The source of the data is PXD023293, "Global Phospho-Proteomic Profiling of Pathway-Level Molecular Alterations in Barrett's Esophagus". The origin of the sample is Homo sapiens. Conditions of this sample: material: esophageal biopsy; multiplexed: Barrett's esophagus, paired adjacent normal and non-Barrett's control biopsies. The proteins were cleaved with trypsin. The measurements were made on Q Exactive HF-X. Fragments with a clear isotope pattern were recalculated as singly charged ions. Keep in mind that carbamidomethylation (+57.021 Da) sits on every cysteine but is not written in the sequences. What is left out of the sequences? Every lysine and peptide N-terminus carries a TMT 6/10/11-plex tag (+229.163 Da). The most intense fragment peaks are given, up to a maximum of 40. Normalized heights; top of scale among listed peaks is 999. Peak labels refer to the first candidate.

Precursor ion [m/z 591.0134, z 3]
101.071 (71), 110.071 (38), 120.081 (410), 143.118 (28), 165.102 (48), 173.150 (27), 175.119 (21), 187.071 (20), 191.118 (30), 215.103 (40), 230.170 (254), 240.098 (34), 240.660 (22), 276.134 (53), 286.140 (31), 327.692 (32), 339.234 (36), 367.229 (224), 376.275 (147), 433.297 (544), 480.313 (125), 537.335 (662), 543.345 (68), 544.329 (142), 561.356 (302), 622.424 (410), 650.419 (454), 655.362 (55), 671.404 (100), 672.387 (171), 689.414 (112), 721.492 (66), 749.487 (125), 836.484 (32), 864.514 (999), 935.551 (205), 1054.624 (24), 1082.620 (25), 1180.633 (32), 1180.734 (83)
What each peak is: imm Q 101.071, imm H 110.071, imm F 120.081, DA internal 187.071, VD internal 215.103, cleaved tag 230.170, b2^2 240.660, FQ internal 276.134, VDA internal 286.140, a1 339.234, b1 367.229, y1 376.275, y2 433.297, b2 480.313, b3 537.335, y3-H2O 543.345, y3-NH3 544.329, y3 561.356, a4 622.424, b4 650.419, y4-H2O 671.404, y4-NH3 672.387, y4 689.414, a5 721.492, b5 749.487, y5 836.484, b6 864.514, b7 935.551, a8 1054.624, b8 1082.620
First choice: HLGIVDAFQQGK
P(correct): 99%
Modified residues: only the fixed ones; Molecular formula: C75[13C]8H133N19[15N]2O21; Monoisotopic mass: 1770.0194 Da; Precursor error: -0.6 ppm; Matched intensity: 94%; Backbone bonds with an ion: 11 of 11; From protein: Serpin B9 (SERPINB9, P50453); Position in protein: 286-297; Measured neutral mass: 1770.018 Da; Residues whose order the peaks leave open: none